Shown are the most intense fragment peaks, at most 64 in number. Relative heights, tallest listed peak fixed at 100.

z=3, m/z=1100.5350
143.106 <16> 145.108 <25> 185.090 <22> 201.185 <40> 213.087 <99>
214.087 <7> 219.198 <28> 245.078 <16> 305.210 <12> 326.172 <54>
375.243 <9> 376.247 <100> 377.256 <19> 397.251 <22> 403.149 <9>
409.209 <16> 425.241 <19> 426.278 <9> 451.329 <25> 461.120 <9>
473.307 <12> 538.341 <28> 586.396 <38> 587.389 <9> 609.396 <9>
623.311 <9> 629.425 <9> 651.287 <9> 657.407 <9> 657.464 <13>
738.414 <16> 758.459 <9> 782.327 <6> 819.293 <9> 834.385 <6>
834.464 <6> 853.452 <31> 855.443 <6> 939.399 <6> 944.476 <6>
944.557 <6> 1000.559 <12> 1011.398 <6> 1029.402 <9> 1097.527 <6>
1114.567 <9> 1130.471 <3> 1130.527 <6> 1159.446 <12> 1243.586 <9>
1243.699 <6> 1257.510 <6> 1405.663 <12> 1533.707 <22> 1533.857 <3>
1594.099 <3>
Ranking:
#1 (+304.21)-APLATGEDDDDEVPDLVENFDEASK(+304.21)	0.90
Precursor mass error: +0.2 ppm; Intensity explained: 40%; Bonds covered: 10 of 24; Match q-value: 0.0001; Measured neutral mass: 3298.583 Da; Order not fixed by the main ion series: A4-T5, G6-E12, V13-V17, N19-F20, D21-E22, S24-K25
What each peak is:
538.341  y2+
609.396  y3+
853.452  y5+
1114.567  y7+
1243.586  y8+
376.247  b1+
473.307  b2+
586.396  b3+
758.459  b5+
1533.707  b12+
1097.527  y7-NH3+
1405.663  y23-NH3++
326.172  internal EVP
425.241  internal VPDL
305.210  whole tag

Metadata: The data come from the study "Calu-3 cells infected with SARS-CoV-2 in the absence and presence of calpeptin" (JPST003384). The biological material was derived from Homo sapiens. The sample: strain: Calu-3; material: cells. The enzyme used for digestion was trypsin. The data come from TripleTOF 5600.